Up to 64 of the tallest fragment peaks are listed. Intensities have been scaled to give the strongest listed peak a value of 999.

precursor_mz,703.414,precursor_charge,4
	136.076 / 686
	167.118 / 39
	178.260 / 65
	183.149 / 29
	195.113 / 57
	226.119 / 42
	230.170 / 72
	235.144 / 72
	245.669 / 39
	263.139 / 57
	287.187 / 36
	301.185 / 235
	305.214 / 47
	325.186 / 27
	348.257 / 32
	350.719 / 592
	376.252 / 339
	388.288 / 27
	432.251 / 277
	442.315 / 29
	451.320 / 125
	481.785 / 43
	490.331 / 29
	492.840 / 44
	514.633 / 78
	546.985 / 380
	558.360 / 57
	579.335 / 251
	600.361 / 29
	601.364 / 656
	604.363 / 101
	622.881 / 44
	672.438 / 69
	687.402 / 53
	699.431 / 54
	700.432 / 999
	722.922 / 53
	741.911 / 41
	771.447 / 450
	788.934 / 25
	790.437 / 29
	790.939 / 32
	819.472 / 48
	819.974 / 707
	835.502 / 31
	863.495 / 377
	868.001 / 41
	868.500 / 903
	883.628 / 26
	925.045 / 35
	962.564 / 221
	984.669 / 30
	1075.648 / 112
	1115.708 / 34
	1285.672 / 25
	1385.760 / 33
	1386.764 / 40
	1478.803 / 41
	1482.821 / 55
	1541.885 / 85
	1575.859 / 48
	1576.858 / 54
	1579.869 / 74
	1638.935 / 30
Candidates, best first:
1) [TMTpro]-APQVYVLPPPAEEMTK[TMTpro]K[TMTpro] (0.99)
Modified residues: a TMTpro tag on the N-terminus, a TMTpro tag on K16 and a TMTpro tag on K17 | Bond coverage: 15 of 16 | Residues the ladder does not order: P2-Q3
Ion assignments: y1 451.320, y2 883.628, y2^2 442.315, y3 984.669, y3^2 492.840, y4 1115.708, y4^2 558.360, y5^2 622.881, y6^2 687.402, y7^2 722.922, y8 1541.885, y8^2 771.447, y8^3 514.633, y9 1638.935, y9^2 819.974, y9^3 546.985, y10^2 868.500, y10^3 579.335, y11^2 925.045, b1 376.252, b3 601.364, b4 700.432, b5 863.495, b6 962.564, b7 1075.648, a1 348.257, a4 672.438, a5 835.502, int(PP-28) 167.118, int(PP) 195.113, int(PQ) 226.119, int(VY-28) 235.144, int(VY) 263.139, int(PQV) 325.186, immonium Y 136.076, tag ion 305.214

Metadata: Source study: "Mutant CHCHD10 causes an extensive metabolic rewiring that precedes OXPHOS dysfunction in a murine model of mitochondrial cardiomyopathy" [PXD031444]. Sample source (organism): Mus musculus. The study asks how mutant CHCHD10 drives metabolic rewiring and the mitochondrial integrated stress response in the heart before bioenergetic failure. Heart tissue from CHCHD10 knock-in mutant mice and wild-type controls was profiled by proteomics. Sample details: material: heart. Peptides were produced with trypsin as the protease. Acquisition: HCD on Orbitrap Fusion Lumos.